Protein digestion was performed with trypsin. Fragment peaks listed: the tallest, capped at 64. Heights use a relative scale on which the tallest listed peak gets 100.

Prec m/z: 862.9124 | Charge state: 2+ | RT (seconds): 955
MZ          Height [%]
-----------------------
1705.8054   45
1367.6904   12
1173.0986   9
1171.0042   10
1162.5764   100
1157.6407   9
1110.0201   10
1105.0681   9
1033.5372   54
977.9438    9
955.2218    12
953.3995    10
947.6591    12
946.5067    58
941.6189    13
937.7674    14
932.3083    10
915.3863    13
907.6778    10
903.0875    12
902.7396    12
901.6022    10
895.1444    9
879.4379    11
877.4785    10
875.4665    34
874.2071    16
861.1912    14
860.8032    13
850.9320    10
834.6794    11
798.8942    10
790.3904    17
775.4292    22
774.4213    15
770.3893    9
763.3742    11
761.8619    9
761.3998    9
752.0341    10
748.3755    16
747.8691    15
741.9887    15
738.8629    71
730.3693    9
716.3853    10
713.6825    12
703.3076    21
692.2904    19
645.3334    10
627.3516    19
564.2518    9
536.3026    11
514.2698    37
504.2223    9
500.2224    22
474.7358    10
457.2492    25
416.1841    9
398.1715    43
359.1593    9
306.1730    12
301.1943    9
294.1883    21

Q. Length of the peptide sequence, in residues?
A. Length: 15 residues.

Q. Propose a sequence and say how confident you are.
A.
1) ETQGFESATFLGYFK [0.99]

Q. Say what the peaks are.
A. y3 +YFK = 457.25, y4 +G = 514.27, y5 +L = 627.35, y6 +F = 774.42, y7 +T = 875.47, y8 +A = 946.51, y9 +S = 1033.54, y10 +E = 1162.58, y13++ +QGF = 747.87, b3 +ETQ = 359.16, b4 +G = 416.18, b6 +FE = 692.29, y13-H2O++ = 738.86, b4-H2O = 398.17, y13++ isotope = 748.38

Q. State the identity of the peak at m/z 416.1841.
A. The ion observed at m/z 416.1841 is b4. It represents the first 4 residues (ETQG), charge 1+.

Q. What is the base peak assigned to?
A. m/z: 1162.5764 | Ion: y10 | Description: the last 10 residues (ESATFLGYFK), charge 1+

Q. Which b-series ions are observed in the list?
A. b3, b4 and b6.